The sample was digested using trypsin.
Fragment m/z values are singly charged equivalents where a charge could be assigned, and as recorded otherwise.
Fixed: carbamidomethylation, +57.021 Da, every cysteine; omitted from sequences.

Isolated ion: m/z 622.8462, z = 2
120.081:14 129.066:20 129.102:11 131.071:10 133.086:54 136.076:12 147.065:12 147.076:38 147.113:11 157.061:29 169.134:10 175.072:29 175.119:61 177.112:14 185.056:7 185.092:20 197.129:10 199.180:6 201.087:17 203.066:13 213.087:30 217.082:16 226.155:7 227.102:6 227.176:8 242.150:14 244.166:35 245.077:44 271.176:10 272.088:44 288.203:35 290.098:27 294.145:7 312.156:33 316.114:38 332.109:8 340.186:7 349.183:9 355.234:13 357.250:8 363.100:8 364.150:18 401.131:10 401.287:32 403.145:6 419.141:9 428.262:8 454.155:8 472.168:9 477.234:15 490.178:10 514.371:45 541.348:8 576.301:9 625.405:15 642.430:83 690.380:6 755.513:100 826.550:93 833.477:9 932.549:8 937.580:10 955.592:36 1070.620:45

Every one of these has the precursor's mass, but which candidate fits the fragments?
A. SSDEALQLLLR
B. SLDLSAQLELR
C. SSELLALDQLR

A
Matching the b and y ions to the spectrum gives 13 for A, 2 for B and 4 for C.

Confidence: confident
Assignments: 147.076 [a2]; 157.061 [b2-H2O]; 175.072 [b2]; 175.119 [y1]; 185.056 [int. SD-H2O]; 199.180 [int. LL-CO]; 201.087 [int. EA]; 203.066 [int. SD]; 217.082 [int. DE-CO]; 227.176 [int. LL]; 242.150 [int. LQ]; 245.077 [int. DE]; 271.176 [y2-NH3]; 272.088 [b3-H2O]; 288.203 [y2]; 290.098 [b3]; 316.114 [int. DEA]; 332.109 [int. SDE]; 355.234 [int. LQL]; 401.131 [b4-H2O]; 401.287 [y3]; 403.145 [int. SDEA]; 419.141 [b4]; 472.168 [b5-H2O]; 490.178 [b5]; 514.371 [y4]; 625.405 [y5-NH3]; 642.430 [y5]; 755.513 [y6]; 826.550 [y7]; 937.580 [y8-H2O]; 955.592 [y8]; 1070.620 [y9]